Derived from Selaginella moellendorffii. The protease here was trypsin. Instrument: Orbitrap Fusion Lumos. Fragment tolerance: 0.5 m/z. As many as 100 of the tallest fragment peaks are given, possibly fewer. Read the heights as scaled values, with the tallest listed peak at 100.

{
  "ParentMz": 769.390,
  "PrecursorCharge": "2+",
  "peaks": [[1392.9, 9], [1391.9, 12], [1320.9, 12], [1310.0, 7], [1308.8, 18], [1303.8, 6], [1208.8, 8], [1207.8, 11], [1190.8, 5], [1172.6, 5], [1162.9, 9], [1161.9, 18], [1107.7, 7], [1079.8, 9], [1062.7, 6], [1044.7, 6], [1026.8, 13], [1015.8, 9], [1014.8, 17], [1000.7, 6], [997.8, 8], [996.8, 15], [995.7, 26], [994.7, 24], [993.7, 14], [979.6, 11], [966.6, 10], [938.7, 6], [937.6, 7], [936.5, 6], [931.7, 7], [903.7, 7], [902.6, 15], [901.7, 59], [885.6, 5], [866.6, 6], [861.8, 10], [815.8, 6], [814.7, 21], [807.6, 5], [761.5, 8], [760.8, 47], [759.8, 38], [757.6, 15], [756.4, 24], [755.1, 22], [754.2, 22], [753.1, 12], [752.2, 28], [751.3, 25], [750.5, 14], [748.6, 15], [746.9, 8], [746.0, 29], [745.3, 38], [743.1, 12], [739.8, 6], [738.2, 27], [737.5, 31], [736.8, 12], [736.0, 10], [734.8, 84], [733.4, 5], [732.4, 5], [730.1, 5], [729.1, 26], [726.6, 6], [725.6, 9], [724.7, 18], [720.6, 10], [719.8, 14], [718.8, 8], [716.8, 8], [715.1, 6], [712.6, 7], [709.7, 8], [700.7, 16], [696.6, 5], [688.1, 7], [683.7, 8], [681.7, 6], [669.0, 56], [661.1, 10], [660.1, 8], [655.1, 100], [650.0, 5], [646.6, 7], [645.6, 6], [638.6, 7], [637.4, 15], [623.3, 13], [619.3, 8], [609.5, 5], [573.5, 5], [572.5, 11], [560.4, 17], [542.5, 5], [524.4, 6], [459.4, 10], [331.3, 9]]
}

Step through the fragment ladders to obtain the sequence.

A precursor at m/z 769.390 with charge 2+ means a neutral mass of 1536.765 Da.

y ions in order from the C-terminus, measured from water plus a proton (19.018):
y 331.3: +312.3 = a gap consistent with R + R
y 459.4: +128.1 = K/Q
y 572.5: +113.1 = L/I
y 700.7: +128.2 = K/Q
y 814.7: +114.0 = N
y 901.7: +87.0 = S
y 1014.8: +113.1 = L/I
y 1161.9: +147.1 = a gap consistent with F, or M(+15.99)
y 1308.8: +146.9 = a gap consistent with F, or M(+15.99)
From: last y ion; to: whole peptide (MH+); difference: 229.0 = a gap that fits D + N, or K/Q + T (order open)

b ions, from the N-terminus, starting at a proton (1.007):
b 524.4: +523.4 = a gap of unknown composition
b 637.4: +113.0 = L/I
b 966.6: +329.2 = a gap of unknown composition
b 1079.8: +113.2 = L/I
b 1207.8: +128.0 = K/Q
b 1320.9: +113.1 = L/I
b 1391.9: +71.0 = A
Step from the final b ion to the whole peptide (MH+ - H2O): 127.9 = K/Q

Result: [gap 229.0][gap 146.9][gap 147.1]LSN(K/Q)L(K/Q)LA(K/Q), incomplete where a mass is shown. L stands for leucine or isoleucine, which have the same mass.

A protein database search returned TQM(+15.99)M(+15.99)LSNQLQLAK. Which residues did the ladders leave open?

229.0 = TQ (calculated 229.106)
146.9 = M(+15.99) (calculated 147.035)
147.1 = M(+15.99) (calculated 147.035)
Its calculated mass is 1536.764 Da, and the precursor gives 1536.765.

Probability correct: 0.99
Peak labels:
- 655.1: y11^2
- 901.7: y8
- 760.8: p-18^2
- 814.7: y7
- 1308.8: y11
- 1161.9: y10
- 1014.8: y9
- 700.7: y6
- 637.4: b5
- 902.6: y8 iso1
- 1320.9: b11
- 1391.9: b12
- 572.5: y5
- 1207.8: b10
- 966.6: b8
- 459.4: y4
- 1162.9: y10 iso1
- 1079.8: b9
- 331.3: y3
- 1392.9: b12 iso1
- 1015.8: y9 iso1
- 683.7: y6-17
- 1208.8: b10 iso1
- 1310.0: y11 iso1
- 638.6: b5 iso1
- 815.8: y7 iso1
- 1303.8: b11-17
- 1062.7: b9-17
- 524.4: b4
- 609.5: a5
- 1190.8: b10-17
- 573.5: y5 iso1